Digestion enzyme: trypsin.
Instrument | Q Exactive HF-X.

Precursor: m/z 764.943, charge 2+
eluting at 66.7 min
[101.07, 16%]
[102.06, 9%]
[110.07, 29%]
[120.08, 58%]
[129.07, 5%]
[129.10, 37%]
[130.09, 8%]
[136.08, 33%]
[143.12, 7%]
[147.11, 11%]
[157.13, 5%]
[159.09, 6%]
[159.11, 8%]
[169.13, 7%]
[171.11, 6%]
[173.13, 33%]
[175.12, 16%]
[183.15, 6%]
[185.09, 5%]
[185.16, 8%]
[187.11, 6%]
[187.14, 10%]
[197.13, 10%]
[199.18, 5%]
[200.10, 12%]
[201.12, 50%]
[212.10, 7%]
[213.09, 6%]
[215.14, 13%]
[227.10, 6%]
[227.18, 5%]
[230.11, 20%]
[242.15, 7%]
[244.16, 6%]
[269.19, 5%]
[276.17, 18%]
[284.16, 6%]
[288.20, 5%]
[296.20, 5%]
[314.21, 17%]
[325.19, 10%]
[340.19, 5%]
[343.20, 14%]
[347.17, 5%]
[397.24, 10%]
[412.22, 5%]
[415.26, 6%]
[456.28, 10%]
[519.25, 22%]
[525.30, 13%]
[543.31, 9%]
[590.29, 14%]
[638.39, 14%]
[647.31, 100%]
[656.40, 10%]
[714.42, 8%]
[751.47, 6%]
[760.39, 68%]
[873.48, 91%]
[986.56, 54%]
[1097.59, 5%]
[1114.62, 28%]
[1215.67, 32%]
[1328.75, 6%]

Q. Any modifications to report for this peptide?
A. Modifications to report: none.

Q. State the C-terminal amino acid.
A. R, that is, arginine.

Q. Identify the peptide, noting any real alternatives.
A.
- SLLTQILLGAGGETR | 0.99

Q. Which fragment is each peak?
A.
imm. Q: 101.07
imm. E: 102.06
internal-GA: 129.07
internal-LG-CO: 143.12
internal-LG: 171.11
a2: 173.13
y1: 175.12
internal-LT-CO: 187.14
internal-LT-H2O: 197.13
internal-LL-CO: 199.18
b2: 201.12
internal-TQ-H2O: 212.10
internal-LT: 215.14
internal-LL: 227.18
internal-TQ: 230.11
internal-QI: 242.15
y2: 276.17
b3-H2O: 296.20
b3: 314.21
internal-LTQ-H2O: 325.19
internal-LTQ: 343.20
b4-H2O: 397.24
b4: 415.26
internal-LLTQ: 456.28
y5: 519.25
b5-H2O: 525.30
b5: 543.31
y6: 590.29
b6-H2O: 638.39
y7: 647.31
b6: 656.40
b7-H2O: 751.47
y8: 760.39
y9: 873.48
y10: 986.56
y11-NH3: 1097.59
y11: 1114.62
y12: 1215.67
y13: 1328.75

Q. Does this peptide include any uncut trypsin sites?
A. None present.

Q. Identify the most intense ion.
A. m/z 647.31 corresponds to y7, i.e. the last 7 residues (GAGGETR), charge 1+.

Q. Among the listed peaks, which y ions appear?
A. y1, y2, y5, y6, y7, y8, y9, y10, y11, y12 and y13.

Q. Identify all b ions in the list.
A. b2, b3, b4, b5 and b6.